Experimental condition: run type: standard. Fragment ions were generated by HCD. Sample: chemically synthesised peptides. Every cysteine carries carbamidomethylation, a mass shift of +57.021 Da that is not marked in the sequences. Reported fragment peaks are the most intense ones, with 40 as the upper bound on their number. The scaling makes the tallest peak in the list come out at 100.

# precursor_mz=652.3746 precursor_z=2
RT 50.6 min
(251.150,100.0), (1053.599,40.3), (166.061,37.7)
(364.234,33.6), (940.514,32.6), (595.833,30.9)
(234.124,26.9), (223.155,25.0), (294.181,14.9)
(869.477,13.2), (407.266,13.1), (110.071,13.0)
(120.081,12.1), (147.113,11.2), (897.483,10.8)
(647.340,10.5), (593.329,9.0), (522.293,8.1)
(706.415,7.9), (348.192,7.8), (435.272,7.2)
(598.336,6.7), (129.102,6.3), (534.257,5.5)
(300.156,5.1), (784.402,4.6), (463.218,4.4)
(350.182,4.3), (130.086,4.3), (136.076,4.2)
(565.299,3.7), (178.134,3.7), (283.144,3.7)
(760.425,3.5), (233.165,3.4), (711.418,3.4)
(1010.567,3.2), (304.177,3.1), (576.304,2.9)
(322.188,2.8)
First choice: IHLAYLADLFK 99%
Modifications: none; Elemental formula: C64H98N14O15; Theoretical neutral mass: 1302.7336 Da; Error: +0.8 ppm; Explained intensity: 80%; Residues the ladder does not order: none
Marked peaks: 251.150 = b2, 1053.599 = y9, 364.234 = b3, 940.514 = y8, 595.833 = y10++, 223.155 = a2, 294.181 = y2, 869.477 = y7, 407.266 = y3, 110.071 = imm H, 120.081 = imm F, 147.113 = y1, 897.483 = b8, 593.329 = y5, 522.293 = y4, 706.415 = y6, 348.192 = internal-LAY, 435.272 = b4, 598.336 = b5, 129.102 = y1-H2O, 300.156 = internal-LAD, 463.218 = internal-YLAD, 130.086 = y1-NH3, 136.076 = imm Y, 711.418 = b6, 1010.567 = b9, 576.304 = y5-NH3, 322.188 = internal-HLA